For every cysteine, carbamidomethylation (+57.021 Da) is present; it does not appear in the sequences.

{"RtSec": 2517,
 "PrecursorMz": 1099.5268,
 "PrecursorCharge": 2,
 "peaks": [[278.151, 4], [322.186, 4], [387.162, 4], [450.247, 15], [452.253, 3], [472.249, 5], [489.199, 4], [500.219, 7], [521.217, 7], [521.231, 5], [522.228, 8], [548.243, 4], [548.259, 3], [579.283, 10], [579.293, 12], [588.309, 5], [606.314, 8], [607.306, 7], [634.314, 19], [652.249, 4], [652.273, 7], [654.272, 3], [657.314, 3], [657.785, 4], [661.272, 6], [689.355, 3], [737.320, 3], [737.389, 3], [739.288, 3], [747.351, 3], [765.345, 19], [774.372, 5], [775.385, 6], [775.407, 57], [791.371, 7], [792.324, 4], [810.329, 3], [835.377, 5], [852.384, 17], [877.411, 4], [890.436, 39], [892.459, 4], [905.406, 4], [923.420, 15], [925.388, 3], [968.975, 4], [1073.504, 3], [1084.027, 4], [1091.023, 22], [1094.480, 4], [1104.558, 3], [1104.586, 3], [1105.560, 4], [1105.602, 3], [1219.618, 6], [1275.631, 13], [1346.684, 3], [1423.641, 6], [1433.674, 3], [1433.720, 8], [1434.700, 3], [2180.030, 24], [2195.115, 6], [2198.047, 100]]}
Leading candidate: LYEDIMSAGNTIDPVEQFR
Reliability: almost certain
Also possible: none
PTMs: none | Error: +1.3 ppm | Bond coverage: 11 of 18 | Protein match: Peptidyl-dipeptidase DCP (CCNA_03816, A0A0H3CG38) | Position in protein: 666-684 | Species: Caulobacter vibrioides
Fragment annotation: 322.186 (y2), 450.247 (y3), 489.199 (internal-EDIM), 521.231 (b4), 579.293 (y4), 606.314 (a5), 634.314 (b5), 747.351 (b6-18), 765.345 (b6), 774.372 (y14-17^2), 775.407 (y6), 852.384 (b7), 890.436 (y7), 905.406 (b8-18), 923.420 (b8), 1091.023 (p-17^2), 1094.480 (b10), 1104.558 (y9), 1105.560 (y9 M+1), 1275.631 (y11), 1346.684 (y12), 1423.641 (b13), 1433.720 (y13), 2198.047 (p)

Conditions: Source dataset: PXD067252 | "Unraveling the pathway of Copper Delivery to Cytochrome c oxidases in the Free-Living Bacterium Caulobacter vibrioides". The sample comes from Caulobacter vibrioides NA1000. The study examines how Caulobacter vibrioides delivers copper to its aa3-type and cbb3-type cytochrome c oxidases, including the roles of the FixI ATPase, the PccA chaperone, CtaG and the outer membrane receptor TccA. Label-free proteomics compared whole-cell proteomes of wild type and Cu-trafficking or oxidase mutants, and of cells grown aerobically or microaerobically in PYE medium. Sample details: strain: NA1000; material: whole cells. Proteins were subjected to digestion with trypsin. Spectra from timsTOF Pro.